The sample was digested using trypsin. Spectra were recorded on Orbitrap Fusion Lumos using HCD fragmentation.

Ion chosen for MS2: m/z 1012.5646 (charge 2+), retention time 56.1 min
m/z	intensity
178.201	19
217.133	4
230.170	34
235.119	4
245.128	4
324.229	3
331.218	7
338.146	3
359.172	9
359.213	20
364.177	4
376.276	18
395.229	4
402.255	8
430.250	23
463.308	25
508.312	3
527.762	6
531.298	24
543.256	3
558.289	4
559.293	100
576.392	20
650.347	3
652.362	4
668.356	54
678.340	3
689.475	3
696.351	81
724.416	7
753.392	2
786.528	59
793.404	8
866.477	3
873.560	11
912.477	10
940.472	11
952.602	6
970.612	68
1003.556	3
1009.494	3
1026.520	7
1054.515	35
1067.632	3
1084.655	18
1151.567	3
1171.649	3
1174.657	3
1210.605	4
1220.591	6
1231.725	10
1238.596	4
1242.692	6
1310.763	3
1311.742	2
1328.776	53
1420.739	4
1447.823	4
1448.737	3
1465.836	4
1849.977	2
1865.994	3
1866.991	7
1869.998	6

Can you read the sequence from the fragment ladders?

Converting the precursor at m/z 1012.5646 (2+) to neutral mass gives 2023.115 Da.

The y series goes from the C-terminus, and its starting value is water plus a proton (19.018):
y1 376.276: +357.258 = K(+229.16)
y2 463.308: +87.032 = S
y3 576.392: +113.084 = L/I
y4 689.475: +113.083 = L/I
y5 786.528: +97.053 = P
y6 873.560: +87.032 = S
y7 970.612: +97.052 = P
y8 1084.655: +114.043 = N
y9 1231.725: +147.070 = F
y10 1328.776: +97.051 = P
y11 1465.836: +137.060 = H
Difference between MH+ and the last y ion: 558.29 = a stretch of undetermined residues

The b series goes from the N-terminus, and its starting value is a proton (1.007):
b1 359.213: +358.206 = E with the terminal +229.16
b2 430.250: +71.037 = A
b3 559.293: +129.043 = E
b4 696.351: +137.058 = H
b5 793.404: +97.053 = P
b6 940.472: +147.068 = F
b7 1054.515: +114.043 = N
b8 1151.567: +97.052 = P
b9 1238.596: +87.029 = S
b11 1448.737: +210.141 = a gap that may be L/I + P (this step gives no order)
Final b -> MH+ less water: 557.37 = a stretch of undetermined residues

The matching peptide is [+229.1629]-EAEHPFNPSPLLSK[+229.1629]; 2023.114 Da is its calculated mass. These steps cannot tell L from I.

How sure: almost certain, 99%
Assigned peaks: 217.133 (internal PF-28), 230.170 (whole tag), 235.119 (internal HP), 245.128 (internal PF), 324.229 (internal PLL), 331.218 (a1), 338.146 (internal AEH), 359.172 (internal PFN), 359.213 (b1), 376.276 (y1), 395.229 (internal PSPL), 402.255 (a2), 430.250 (b2), 463.308 (y2), 508.312 (internal PSPLL), 527.762 (b7^2+), 531.298 (a3), 543.256 (internal PFNPS), 559.293 (b3), 576.392 (y3), 668.356 (a4), 678.340 (b4-18), 689.475 (y4), 696.351 (b4), 724.416 (y11-18^2+), 786.528 (y5), 793.404 (b5), 873.560 (y6), 912.477 (a6), 940.472 (b6), 952.602 (y7-18), 970.612 (y7), 1003.556 (precursor-18^2+), 1026.520 (a7), 1054.515 (b7), 1067.632 (y8-17), 1084.655 (y8), 1151.567 (b8), 1210.605 (a9), 1220.591 (b9-18), 1231.725 (y9), 1238.596 (b9), 1310.763 (y10-18), 1311.742 (y10-17), 1328.776 (y10), 1420.739 (a11), 1447.823 (y11-18), 1448.737 (b11), 1465.836 (y11)